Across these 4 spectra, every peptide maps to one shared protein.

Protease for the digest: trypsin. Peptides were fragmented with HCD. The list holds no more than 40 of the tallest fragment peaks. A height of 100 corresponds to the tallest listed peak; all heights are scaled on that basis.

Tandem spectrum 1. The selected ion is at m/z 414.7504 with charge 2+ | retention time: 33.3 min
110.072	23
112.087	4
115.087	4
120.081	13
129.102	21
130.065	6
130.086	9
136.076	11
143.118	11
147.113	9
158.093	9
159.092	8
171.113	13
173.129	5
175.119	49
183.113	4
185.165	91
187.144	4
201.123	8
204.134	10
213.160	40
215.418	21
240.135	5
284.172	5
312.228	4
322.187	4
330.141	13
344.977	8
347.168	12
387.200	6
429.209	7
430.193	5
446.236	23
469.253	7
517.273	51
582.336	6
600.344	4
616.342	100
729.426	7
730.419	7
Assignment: VIVAVGDR
Conf.: 0.99
Interpreted peaks:
m/z 112.087: imm R-NH3
m/z 143.118: internal VA-CO
m/z 158.093: y1-NH3
m/z 171.113: internal VA
m/z 175.119: y1
m/z 185.165: a2
m/z 213.160: b2
m/z 312.228: b3
m/z 330.141: y3-NH3
m/z 347.168: y3
m/z 429.209: y4-NH3
m/z 446.236: y4
m/z 517.273: y5
m/z 616.342: y6
m/z 729.426: y7

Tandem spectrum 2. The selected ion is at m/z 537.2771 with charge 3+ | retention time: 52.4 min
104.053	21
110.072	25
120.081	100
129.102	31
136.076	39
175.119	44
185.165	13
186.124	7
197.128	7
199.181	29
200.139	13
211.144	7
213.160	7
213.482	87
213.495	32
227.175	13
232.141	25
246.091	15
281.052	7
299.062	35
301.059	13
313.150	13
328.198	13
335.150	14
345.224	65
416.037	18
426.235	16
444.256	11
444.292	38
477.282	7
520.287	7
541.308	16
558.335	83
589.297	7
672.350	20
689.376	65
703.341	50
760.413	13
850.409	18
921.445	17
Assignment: LPSQYNFAMNVLGR
Conf.: 0.98
Interpreted peaks:
m/z 104.053: imm M
m/z 120.081: imm F
m/z 136.076: imm Y
m/z 175.119: y1
m/z 185.165: internal VL-CO
m/z 211.144: b2
m/z 213.160: internal VL
m/z 232.141: y2
m/z 246.091: internal MN
m/z 313.150: internal PSQ
m/z 328.198: y3-NH3
m/z 345.224: y3
m/z 426.235: b4
m/z 444.292: y4
m/z 541.308: y5-NH3
m/z 558.335: y5
m/z 589.297: b5
m/z 672.350: y6-NH3
m/z 689.376: y6
m/z 703.341: b6
m/z 760.413: y7
m/z 850.409: b7
m/z 921.445: b8

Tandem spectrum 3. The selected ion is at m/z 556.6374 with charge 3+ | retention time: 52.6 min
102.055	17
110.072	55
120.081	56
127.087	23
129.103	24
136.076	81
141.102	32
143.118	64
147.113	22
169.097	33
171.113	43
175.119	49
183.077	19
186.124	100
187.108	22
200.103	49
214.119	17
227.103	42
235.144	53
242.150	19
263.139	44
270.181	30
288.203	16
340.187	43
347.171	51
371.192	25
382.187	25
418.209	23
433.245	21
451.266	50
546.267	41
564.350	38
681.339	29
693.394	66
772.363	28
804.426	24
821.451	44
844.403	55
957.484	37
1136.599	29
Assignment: AVVYVSDIQELYIR
Conf.: 0.99
Interpreted peaks:
m/z 102.055: imm E
m/z 136.076: imm Y
m/z 143.118: a2
m/z 171.113: b2
m/z 175.119: y1
m/z 270.181: b3
m/z 288.203: y2
m/z 371.192: internal IQE
m/z 433.245: b4
m/z 451.266: y3
m/z 564.350: y4
m/z 693.394: y5
m/z 804.426: y6-NH3
m/z 821.451: y6
m/z 1136.599: y9

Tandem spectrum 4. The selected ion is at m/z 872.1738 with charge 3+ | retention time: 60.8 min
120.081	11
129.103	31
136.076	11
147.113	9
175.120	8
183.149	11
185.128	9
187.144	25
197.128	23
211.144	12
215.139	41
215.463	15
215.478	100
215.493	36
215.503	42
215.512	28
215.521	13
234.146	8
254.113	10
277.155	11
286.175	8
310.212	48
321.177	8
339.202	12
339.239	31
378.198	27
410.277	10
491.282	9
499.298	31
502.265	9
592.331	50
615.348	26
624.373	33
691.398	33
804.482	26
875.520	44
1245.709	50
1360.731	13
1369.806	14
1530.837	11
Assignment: ITIAAYLPLKAVDPSSVALVTLGSSK
Conf.: 0.99
Interpreted peaks:
m/z 129.103: y1-H2O
m/z 136.076: imm Y
m/z 147.113: y1
m/z 183.149: internal LP-CO
m/z 185.128: internal IA
m/z 187.144: a2
m/z 197.128: b2-H2O
m/z 211.144: internal LP
m/z 215.139: b2
m/z 234.146: y2
m/z 277.155: internal YL
m/z 286.175: internal TIA
m/z 310.212: b3-H2O
m/z 321.177: y3
m/z 339.239: internal PLK
m/z 378.198: y4
m/z 410.277: internal PLKA
m/z 491.282: y5
m/z 592.331: y6
m/z 615.348: b6-H2O
m/z 624.373: internal PLKAVD
m/z 691.398: y7
m/z 804.482: y8
m/z 875.520: y9
m/z 1245.709: y13
m/z 1360.731: y14
m/z 1369.806: b13
m/z 1530.837: y16

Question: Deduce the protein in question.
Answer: Nuclear pore membrane glycoprotein 210 (NUP210, Q8TEM1, Homo sapiens).